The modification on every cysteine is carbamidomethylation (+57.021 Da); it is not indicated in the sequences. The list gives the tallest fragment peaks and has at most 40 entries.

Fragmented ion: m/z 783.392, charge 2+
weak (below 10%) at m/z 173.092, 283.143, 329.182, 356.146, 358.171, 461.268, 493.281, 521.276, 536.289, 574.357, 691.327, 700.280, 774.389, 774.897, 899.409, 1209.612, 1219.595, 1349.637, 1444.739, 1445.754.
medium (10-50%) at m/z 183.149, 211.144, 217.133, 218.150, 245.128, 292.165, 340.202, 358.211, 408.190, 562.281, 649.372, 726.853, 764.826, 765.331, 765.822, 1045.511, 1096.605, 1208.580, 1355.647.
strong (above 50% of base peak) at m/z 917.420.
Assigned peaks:
183.149 a2+
211.144 b2+
217.133 int(PF-CO)
218.150 y2+
245.128 int(PF)
292.165 int(YK)
329.182 y3-H2O+
340.202 b3-H2O+
356.146 int(PEE)
358.211 b3+
408.190 int(PFY)
493.281 a4+
521.276 b4+
536.289 int(PFYK)
562.281 y6+
649.372 b5+
691.327 y7+
726.853 y13++
774.389 parent-H2O++
774.897 parent-H2O++ isotope
899.409 y9-H2O+
917.420 y9+
1045.511 y10+
1208.580 y11+
1219.595 b11+
1355.647 y12+
Sequence: LPFYKPEEGSAEAK [almost certain, 99%]
Elemental formula: C72H108N16O23
Calculated mass: 1564.7773 Da
Bonds covered: 9 of 13
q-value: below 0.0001
Source protein: Pyruvate dehydrogenase E1 component (aceE, Q59637)
Protein's organism: Pseudomonas aeruginosa
Observed mass: 1564.769 Da
Residues whose order the peaks leave open: P6-E7, G9-A11, A13-K14
Likely also present: ATGQLGQSHLLSQVK, charge 2, m/z 783.93; its peaks: b2+ 173.092, b4+ 358.171, y4+ 461.268, y5+ 574.357, y10+ 1096.605

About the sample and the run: The sample was sourced from Pseudomonas aeruginosa PAO1. The digest was prepared with trypsin. Which instrument? Q Exactive.